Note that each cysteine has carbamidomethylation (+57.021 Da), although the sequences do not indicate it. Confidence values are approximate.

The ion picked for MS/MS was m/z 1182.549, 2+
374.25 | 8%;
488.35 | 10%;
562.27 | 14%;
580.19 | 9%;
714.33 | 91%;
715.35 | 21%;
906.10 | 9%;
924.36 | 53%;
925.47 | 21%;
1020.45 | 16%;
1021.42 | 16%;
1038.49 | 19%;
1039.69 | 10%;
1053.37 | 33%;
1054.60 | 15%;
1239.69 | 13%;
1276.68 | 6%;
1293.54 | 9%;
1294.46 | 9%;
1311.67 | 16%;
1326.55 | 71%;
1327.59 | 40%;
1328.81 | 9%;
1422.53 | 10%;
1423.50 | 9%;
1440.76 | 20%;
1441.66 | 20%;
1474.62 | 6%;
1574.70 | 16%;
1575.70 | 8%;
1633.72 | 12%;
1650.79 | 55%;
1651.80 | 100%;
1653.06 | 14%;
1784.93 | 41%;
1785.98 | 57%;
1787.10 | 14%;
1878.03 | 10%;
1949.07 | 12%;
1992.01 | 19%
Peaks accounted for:
374.25: y3
488.35: y4
562.27: b5-18
580.19: b5
714.33: y6
715.35: y6+i
924.36: y8
925.47: y8+i
1020.45: b9-18
1038.49: b9
1053.37: y9
1239.69: y10
1293.54: b11-18
1294.46: b11-18+i
1311.67: b11
1326.55: y11
1327.59: y11+i
1422.53: b12-18
1423.50: b12-18+i
1440.76: b12
1441.66: b12+i
1574.70: y13
1575.70: y13+i
1650.79: b14
1784.93: y15
Ranking: {"DVTTYPITFSWEPIPENPEE": "very likely"}
PTMs: none
Molecular formula: C109H154N22O37
Bond coverage: 9 of 19
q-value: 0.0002
From protein: Heat shock protein homolog pss1 (pss1, O59838)
Organism: Schizosaccharomyces pombe

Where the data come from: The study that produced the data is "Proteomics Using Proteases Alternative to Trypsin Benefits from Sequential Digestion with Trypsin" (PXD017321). The sample was taken from Schizosaccharomyces pombe OY26. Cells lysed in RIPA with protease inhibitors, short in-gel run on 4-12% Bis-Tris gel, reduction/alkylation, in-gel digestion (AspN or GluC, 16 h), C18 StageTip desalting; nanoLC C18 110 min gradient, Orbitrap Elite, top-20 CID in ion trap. Sample conditions: strain: oy26; material: whole cell lysate; extract: in-gel digest with AspN. The protease used was Asp-N. Mass spectrometer: LTQ Orbitrap Elite. Fragmentation method: CID. MS2 resolution: low (0.5 m/z tolerance).